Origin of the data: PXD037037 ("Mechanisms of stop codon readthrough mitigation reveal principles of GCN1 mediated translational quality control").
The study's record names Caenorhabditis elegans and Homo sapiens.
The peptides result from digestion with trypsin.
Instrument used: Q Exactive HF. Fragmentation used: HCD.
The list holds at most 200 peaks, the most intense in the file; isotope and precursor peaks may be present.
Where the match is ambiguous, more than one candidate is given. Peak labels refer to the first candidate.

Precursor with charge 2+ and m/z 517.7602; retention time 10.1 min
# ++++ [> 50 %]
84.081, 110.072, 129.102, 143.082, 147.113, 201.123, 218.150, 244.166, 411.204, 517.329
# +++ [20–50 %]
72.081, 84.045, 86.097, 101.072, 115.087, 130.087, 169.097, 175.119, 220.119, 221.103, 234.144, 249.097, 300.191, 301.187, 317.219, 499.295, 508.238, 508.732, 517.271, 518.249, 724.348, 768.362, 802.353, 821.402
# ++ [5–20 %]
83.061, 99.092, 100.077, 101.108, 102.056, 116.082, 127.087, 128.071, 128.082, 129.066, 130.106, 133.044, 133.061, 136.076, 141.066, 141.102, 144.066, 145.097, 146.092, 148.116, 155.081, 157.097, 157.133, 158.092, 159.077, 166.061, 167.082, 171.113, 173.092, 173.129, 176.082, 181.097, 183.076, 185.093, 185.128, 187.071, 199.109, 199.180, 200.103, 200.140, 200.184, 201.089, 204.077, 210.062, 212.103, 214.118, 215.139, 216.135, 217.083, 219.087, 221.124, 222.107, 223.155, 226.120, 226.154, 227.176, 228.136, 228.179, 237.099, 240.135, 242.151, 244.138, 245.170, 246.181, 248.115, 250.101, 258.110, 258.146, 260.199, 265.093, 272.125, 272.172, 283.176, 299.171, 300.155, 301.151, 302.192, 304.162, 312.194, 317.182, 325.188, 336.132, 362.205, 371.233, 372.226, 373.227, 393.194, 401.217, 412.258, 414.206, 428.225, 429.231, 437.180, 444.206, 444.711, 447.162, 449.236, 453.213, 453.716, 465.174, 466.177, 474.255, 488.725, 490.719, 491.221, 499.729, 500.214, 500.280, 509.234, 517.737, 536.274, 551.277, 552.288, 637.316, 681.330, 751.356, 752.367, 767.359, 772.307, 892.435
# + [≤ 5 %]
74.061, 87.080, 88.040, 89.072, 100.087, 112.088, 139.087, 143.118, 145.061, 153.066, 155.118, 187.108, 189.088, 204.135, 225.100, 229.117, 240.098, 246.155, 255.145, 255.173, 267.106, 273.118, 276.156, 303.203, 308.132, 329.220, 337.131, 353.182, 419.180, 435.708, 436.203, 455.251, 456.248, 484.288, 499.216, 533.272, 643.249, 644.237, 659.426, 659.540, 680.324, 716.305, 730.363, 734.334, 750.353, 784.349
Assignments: 147.113 y(1) +K, 234.144 y(2) +S, 362.205 y(4) +GA, 449.236 y(5) +S, 637.316 y(7) +TS, 724.348 y(8) +S, 821.402 y(9) +P, 411.204 y(9) 2+, 892.435 y(10) +A, 143.082 b(2) +AA, 214.118 b(3) +A, 129.102 y(1)-H2O, 130.087 y(1)-NH3, 216.135 y(2)-H2O, 115.087 a(2), 240.135 internal-AAP, 74.061 immonium T, 84.081 immonium K-NH3, 101.108 immonium K, 130.106 y(1)-H2O iso1, 148.116 y(1) iso1
Ranked matches:
- AAAPSTSSGASK (very strong)
Elemental formula: C41H71N13O18; Bond coverage: 8 of 11; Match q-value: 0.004; Source protein: Ribosome-binding protein 1 (tcc-1, Q9GRZ9); Residues: 502-513; Organism: Caenorhabditis elegans; Measured neutral mass: 1033.506 Da; Peptide ends: one end was not made by the enzyme; Residues the ladder does not order: T6-S7, G9-A10